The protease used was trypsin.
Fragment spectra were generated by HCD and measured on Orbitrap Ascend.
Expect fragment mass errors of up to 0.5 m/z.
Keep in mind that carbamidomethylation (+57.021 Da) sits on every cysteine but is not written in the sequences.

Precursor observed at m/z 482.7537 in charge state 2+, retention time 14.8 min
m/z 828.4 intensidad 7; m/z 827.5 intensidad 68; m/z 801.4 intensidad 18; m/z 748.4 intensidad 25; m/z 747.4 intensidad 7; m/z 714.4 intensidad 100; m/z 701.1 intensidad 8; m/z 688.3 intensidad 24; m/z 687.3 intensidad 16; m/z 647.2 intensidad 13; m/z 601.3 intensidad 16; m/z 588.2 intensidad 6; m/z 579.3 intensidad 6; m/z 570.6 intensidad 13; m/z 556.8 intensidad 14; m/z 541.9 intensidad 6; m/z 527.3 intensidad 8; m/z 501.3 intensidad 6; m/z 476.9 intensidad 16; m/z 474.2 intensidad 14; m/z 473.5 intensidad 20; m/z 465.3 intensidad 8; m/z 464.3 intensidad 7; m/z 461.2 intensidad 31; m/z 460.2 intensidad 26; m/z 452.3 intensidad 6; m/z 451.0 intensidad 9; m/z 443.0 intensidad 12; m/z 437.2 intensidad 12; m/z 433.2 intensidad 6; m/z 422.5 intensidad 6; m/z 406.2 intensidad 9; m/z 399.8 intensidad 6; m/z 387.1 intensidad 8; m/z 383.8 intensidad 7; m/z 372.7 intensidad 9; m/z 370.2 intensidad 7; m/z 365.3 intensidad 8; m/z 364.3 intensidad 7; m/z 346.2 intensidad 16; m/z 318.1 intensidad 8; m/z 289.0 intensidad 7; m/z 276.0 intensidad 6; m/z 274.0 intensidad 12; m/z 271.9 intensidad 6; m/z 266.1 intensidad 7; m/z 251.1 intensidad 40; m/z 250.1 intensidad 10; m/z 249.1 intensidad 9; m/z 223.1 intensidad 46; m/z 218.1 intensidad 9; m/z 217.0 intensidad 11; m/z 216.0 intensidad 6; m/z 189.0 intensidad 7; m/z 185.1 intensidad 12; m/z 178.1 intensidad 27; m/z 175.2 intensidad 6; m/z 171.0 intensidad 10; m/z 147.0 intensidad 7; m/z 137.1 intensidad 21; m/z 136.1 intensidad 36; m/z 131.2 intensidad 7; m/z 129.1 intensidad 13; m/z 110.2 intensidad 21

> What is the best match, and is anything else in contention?
* HLLQQCR(+10.01) | almost certain, 99%

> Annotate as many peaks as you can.
| m/z | ion |
|---|---|
| 714.4 | y5 |
| 827.5 | y6 |
| 223.1 | a2 |
| 251.1 | b2 |
| 601.3 | y4 |
| 346.2 | b3-H2O |
| 185.1 | y1 |
| 364.3 | b3 |
| 828.4 | y6 M+1 |
| 464.3 | a4 |

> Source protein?
Serine/threonine-protein phosphatase 6 regulatory subunit 1 (PPP6R1, Q9UPN7), residues 432 to 438.

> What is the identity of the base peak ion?
That's y5 at m/z 714.4, in other words the last 5 residues (LQQCR), charge 1+.

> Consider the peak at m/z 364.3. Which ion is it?
mz=364.3; ion=b3; description=the first 3 residues (HLL), charge 1+